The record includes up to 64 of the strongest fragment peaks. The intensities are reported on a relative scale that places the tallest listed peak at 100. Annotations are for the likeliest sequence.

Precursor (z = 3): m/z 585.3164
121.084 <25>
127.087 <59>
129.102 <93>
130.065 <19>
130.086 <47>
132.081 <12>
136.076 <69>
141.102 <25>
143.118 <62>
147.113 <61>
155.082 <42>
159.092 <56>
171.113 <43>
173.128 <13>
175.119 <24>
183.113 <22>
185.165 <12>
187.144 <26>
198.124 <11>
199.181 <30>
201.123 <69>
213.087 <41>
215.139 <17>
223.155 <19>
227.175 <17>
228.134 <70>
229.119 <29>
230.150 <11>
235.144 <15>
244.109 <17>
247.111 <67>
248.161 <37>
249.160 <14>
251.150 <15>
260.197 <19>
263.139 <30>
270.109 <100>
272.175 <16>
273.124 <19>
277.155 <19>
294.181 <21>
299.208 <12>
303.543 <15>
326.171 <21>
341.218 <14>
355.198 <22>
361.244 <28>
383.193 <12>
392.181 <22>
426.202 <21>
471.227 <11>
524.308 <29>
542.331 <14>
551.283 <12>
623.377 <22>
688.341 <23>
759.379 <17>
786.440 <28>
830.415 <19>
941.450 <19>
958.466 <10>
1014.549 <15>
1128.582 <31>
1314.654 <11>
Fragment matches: y1-18 = 129.102; y1-17 = 130.086; a2 = 143.118; y1 = 147.113; imm W = 159.092; b2 = 171.113; b3 = 228.134; y2-17 = 277.155; y2 = 294.181; int AGVL = 341.218; y8-17^2+ = 471.227; y4 = 551.283; y5 = 688.341; y6 = 759.379; y7 = 830.415; y8-17 = 941.450; y8 = 958.466; y10 = 1128.582; y11 = 1314.654
Candidate sequences:
1. VAGVLWGIQAAHEQFK	almost certain
Modified residues: none
Error: -2.1 ppm
Bonds covered: 11 of 15
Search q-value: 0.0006
Protein's organism: Staphylococcus aureus
Peptide ends: one end was not made by the enzyme
Residues whose order the peaks leave open: V1-A2, V4-L5, G7-I8, E13-Q14

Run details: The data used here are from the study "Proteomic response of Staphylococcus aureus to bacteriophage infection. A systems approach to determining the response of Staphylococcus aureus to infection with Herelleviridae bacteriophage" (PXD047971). The sample was taken from Staphylococcus aureus. Sample conditions: strain: SA191REV (sequence type 239); material: cells; medium: LB. For digestion, trypsin was used. MS used: Q Exactive HF.